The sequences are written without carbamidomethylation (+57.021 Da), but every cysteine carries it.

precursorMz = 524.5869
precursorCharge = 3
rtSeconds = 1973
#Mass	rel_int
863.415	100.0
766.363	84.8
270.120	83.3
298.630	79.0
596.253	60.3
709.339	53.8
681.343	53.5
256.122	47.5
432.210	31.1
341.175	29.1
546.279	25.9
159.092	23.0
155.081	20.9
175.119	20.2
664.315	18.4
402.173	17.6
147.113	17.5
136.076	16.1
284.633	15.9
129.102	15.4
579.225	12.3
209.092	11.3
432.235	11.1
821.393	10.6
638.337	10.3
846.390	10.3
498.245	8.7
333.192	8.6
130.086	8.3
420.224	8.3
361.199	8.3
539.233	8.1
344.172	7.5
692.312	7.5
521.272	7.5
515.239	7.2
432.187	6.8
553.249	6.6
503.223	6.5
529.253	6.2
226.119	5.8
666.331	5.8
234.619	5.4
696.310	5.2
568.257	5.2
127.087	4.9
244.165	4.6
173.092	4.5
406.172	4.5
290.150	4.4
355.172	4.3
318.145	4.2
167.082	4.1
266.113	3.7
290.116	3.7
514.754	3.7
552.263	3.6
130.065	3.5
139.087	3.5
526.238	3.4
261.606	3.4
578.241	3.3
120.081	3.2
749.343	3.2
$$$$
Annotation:
internal PG-CO: 127.087
immonium Y: 136.076
internal PG: 155.081
immonium W: 159.092
y1: 175.119
b4-NH3 2+: 261.606
b4 2+: 270.120
b5-NH3 2+: 290.116
b5 2+: 298.630
internal PGY: 318.145
y2-NH3: 344.172
b6 2+: 355.172
y2: 361.199
b3: 402.173
internal GYNA: 406.172
internal PGYN: 432.187
b8 2+: 432.210
y3: 432.235
internal PGYNA: 503.223
y4-NH3: 529.253
b4: 539.233
y4: 546.279
a5: 568.257
b5-H2O: 578.241
b5-NH3: 579.225
b5: 596.253
a6: 681.343
b6-NH3: 692.312
b6: 709.339
y6-NH3: 749.343
y6: 766.363
b8-NH3: 846.390
b8: 863.415
Putative peptide: (carb)-SRDHGLPGYNAWR - 99%
PTMs: carbamylation on the N-terminus
Formula: C68H98N24O20
Theoretical neutral mass: 1570.7389 Da
Precursor error: -0.0 ppm
Order not shown by the fragments: S1-D3

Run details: Organism of origin: Homo sapiens. Recorded for this sample: clinical group: histologically normal; time: adult; material: monocytes; extract: basic reversed-phase peptide fractionation; method: basic reversed-phase fractionation, LTQ Orbitrap Elite; fraction: 09. Proteolytic enzyme: trypsin. Ions fragmented via HCD.